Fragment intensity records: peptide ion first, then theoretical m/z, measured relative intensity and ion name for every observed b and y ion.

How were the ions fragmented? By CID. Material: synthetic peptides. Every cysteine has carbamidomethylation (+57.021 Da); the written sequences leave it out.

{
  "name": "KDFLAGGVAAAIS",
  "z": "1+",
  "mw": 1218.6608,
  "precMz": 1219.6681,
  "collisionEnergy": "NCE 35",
  "MZ": [361.208,391.198,432.245,504.282,531.314,575.319,588.335,632.340,645.357,689.362,716.394,788.430,829.478,859.467,930.504,976.546,1001.541,1091.573,1114.625],
  "abundance": [1,3,1,6,1,38,5,23,5,20,6,136,3,123,236,7,390,1,1000],
  "ion": ["y4","b3","y5","b4","y6","b5","y7","b6","y8","b7","y9","b8","y10","b9","b10","y11","b11","y12","b12"]
}

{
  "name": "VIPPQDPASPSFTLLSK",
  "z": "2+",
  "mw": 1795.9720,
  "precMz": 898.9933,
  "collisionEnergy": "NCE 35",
  "MZ": [310.213,347.229,407.265,446.761,460.313,490.277,535.324,561.361,631.835,650.351,695.864,708.429,744.391,747.404,792.917,795.461,818.441,892.514,905.473,979.546,1002.525,1050.583,1089.557,1147.636,1236.626,1262.663,1337.674,1390.721,1450.758,1487.774,1563.842,1584.827,1650.874],
  "abundance": [1,1,1,1,1,1,1,1,1,3,1,1,1,1,1000,4,2,3,1,2,1,1,1,19,1,2,1,1,1,5,1,3,1],
  "ion": ["b3","y3","b4","y8 2+","y4","y9 2+","b5","y5","y12 2+","b6","y13 2+","y6","y14 2+","b7","y15 2+","y7","b8","y8","b9","y9","b10","y10","b11","y11","b12","y12","b13","y13","b14","y14","b15","y15","b16"]
}

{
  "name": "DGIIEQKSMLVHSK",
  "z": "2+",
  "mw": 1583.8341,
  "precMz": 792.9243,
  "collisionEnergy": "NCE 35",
  "MZ": [234.145,286.140,371.204,399.224,401.218,436.230,465.265,470.272,528.266,529.295,558.292,583.356,593.816,650.358,656.325,676.356,706.900,714.397,719.872,735.411,784.420,801.429,871.452,929.524,1002.492,1057.582,1115.577,1186.625,1214.645,1299.709,1351.704,1412.793,1438.736],
  "abundance": [43,155,312,58,12,8,11,157,79,46,16,145,66,355,110,187,80,134,173,1000,864,291,81,313,55,265,123,338,425,103,152,2,19],
  "ion": ["y2","b3","y3","b4","y7 2+","b8 2+","y8 2+","y4","b5","y9 2+","b10 2+","y5","y10 2+","y11 2+","b6","b12 2+","y12 2+","y6","b13 2+","y13 2+","b7","y7","b8","y8","b9","y9","b10","y10","b11","y11","b12","y12","b13"]
}